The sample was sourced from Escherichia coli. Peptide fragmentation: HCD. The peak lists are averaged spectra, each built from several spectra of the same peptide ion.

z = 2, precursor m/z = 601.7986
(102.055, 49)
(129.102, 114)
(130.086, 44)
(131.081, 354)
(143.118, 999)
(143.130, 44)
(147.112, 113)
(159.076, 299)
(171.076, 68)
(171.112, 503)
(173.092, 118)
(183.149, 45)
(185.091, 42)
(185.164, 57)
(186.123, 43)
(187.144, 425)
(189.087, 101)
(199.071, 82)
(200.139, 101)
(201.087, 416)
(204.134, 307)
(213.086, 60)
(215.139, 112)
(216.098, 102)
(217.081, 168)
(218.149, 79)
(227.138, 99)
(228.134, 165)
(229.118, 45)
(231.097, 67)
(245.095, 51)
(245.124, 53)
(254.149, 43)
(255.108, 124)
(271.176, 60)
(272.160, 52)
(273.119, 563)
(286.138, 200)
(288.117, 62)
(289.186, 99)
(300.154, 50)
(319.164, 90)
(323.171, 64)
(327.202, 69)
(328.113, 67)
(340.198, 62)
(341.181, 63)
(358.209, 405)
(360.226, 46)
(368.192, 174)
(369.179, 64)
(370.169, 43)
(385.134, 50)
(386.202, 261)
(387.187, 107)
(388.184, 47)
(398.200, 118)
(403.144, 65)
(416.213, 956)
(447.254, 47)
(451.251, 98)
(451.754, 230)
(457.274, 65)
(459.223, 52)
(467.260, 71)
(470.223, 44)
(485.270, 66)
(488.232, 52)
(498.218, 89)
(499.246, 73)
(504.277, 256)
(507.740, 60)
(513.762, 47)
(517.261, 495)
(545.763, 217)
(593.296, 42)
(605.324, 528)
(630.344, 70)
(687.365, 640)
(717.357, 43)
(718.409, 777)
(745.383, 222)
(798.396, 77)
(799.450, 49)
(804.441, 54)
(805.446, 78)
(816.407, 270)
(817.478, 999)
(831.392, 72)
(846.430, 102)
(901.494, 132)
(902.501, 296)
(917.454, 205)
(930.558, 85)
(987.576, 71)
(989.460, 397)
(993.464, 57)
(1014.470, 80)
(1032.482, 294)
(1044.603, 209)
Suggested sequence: GLDTEGITPDGK [0.99]
Theoretical neutral mass: 1201.5826 Da
Matched peaks:
143.118	a2+
416.213	y4+
687.365	y7+
171.112	b2+
517.261	y5+
204.134	y2+
1032.482	y10+
816.407	y8+
917.454	y9+
286.138	b3+
398.200	y4-H2O+
129.102	y1-H2O+
147.112	y1+
387.187	b4+
319.164	y3+
498.218	b5-H2O+
1014.470	y10-H2O+
798.396	y8-H2O+
499.246	y5-H2O+
630.344	y6+
403.144	DTEG internal
369.179	b4-H2O+
288.117	TEG internal
507.740	y10-H2O++
272.160	GIT internal
300.154	EGI internal
102.055	imm. E
388.184	b4+ iso1
130.086	y1-NH3+
254.149	GIT-H2O internal
186.123	y2-H2O+